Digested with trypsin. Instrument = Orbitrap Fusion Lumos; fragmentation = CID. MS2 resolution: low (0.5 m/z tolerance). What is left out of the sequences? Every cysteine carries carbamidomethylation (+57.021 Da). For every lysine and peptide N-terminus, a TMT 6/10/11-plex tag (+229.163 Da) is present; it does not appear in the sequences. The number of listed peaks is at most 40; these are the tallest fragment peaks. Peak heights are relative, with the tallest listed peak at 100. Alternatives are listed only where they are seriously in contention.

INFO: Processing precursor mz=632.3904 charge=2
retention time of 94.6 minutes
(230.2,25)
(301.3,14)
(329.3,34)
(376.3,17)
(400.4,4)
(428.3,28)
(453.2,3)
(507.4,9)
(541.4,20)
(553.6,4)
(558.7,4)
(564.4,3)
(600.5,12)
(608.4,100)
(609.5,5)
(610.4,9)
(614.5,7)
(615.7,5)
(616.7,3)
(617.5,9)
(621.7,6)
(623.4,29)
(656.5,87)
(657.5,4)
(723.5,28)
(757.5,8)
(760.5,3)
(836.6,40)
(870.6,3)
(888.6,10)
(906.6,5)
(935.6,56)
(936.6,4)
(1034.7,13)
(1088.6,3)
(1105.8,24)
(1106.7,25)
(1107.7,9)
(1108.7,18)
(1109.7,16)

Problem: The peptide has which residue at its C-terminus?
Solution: The residue is lysine (K).

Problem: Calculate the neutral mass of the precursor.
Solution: Computed: 1262.766 Da. Method: (m/z − 1.00728) × 2.

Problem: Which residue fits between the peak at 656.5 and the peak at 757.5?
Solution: With a residue mass of 101.0, threonine (T) matches the gap of 101.0.

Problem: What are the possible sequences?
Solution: VVLDTMK
Posterior probability: 0.99
Not ruled out: none

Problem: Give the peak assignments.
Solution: 376.3 = y1, 507.4 = y2, 608.4 = y3, 723.5 = y4, 836.6 = y5, 935.6 = y6, 329.3 = b1, 428.3 = b2, 541.4 = b3, 656.5 = b4, 757.5 = b5, 888.6 = b6, 870.6 = b6-18, 301.3 = a1, 400.4 = a2, 623.4 = parent-18^2+, 609.5 = y3 isotope, 657.5 = b4 isotope, 936.6 = y6 isotope

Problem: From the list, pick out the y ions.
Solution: y1, y2, y3, y4, y5 and y6.

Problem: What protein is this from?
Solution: KRR1 small subunit processome component homolog (KRR1, Q13601), residues 205 to 211.

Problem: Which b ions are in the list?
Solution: b1, b2, b3, b4, b5 and b6.

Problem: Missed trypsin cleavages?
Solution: No site was missed.